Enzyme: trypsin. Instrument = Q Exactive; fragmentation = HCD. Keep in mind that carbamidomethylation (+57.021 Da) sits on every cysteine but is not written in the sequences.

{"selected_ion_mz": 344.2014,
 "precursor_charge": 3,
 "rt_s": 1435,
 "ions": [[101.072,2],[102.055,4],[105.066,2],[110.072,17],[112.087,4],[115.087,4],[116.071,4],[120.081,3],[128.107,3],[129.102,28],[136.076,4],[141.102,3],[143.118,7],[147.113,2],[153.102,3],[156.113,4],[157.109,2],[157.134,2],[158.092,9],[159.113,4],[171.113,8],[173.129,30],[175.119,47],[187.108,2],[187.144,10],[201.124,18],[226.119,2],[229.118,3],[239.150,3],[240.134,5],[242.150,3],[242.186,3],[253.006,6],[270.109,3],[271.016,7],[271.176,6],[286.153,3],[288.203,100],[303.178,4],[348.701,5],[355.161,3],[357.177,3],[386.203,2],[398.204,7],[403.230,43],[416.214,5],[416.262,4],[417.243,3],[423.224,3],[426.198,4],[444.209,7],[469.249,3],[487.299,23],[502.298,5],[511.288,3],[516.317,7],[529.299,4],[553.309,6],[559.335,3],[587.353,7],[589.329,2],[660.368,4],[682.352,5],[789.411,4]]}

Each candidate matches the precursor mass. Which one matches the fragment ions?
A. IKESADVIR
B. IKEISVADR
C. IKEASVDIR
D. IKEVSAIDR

Answer: C (IKEASVDIR).

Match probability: 0.98
Fragment matches: 102.06 [imm. E]; 112.09 [imm. R-NH3]; 157.11 [y1-H2O]; 158.09 [y1-NH3]; 159.11 [internal SV-CO]; 175.12 [y1]; 187.11 [internal SV]; 201.12 [internal DI-CO]; 229.12 [internal DI]; 242.19 [b2]; 271.18 [y2-NH3]; 288.20 [y2]; 386.20 [y3-NH3]; 403.23 [y3]; 416.21 [internal KEAS]; 502.30 [y4]; 511.29 [b5-H2O]; 529.30 [b5]; 589.33 [y5]; 660.37 [y6]; 789.41 [y7]